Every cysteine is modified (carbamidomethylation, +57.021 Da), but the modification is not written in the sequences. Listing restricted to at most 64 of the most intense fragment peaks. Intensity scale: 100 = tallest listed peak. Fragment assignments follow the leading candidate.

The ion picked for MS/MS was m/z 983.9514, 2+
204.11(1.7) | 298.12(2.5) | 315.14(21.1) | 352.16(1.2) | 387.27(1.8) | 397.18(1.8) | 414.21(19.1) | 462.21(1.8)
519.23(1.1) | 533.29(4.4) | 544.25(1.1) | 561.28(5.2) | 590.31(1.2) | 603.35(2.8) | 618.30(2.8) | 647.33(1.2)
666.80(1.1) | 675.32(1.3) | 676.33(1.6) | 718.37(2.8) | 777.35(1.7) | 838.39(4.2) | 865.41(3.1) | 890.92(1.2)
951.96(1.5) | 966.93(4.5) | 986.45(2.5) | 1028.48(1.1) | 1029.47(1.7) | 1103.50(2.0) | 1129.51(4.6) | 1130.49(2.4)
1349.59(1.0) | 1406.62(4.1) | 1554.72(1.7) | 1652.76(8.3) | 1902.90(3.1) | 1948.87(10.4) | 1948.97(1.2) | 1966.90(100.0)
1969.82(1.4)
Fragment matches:
298.12  b2-17
315.14  b2
387.27  y3
397.18  b3-17
414.21  b3
533.29  a4
544.25  b4-17
561.28  b4
590.31  a5
603.35  y5
618.30  b5
647.33  a6
666.80  y11-17^2+
675.32  b6
718.37  y6
777.35  y13^2+
838.39  b7
865.41  y7
890.92  y15^2+
1028.48  y8
1129.51  y9
1349.59  y11
1406.62  y12
1652.76  y14
1966.90  parent
Peptide call: WQVFGGYTYM(ox)DSELVR
Probability correct: 99%
Intensity explained: 83% | Protein: TonB-dependent receptor (CCNA_00028, A0A0H3C5S7) | Protein's organism: Caulobacter vibrioides | Measured neutral mass: 1965.888 Da | Order not shown by the fragments: S12-E13, L14-R16

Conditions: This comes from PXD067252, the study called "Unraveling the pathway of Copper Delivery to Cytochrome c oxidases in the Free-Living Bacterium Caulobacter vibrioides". organism=Caulobacter vibrioides NA1000. The sample: strain: NA1000; material: whole cells. Cleavage enzyme: trypsin. The mass spectrometer was timsTOF Pro.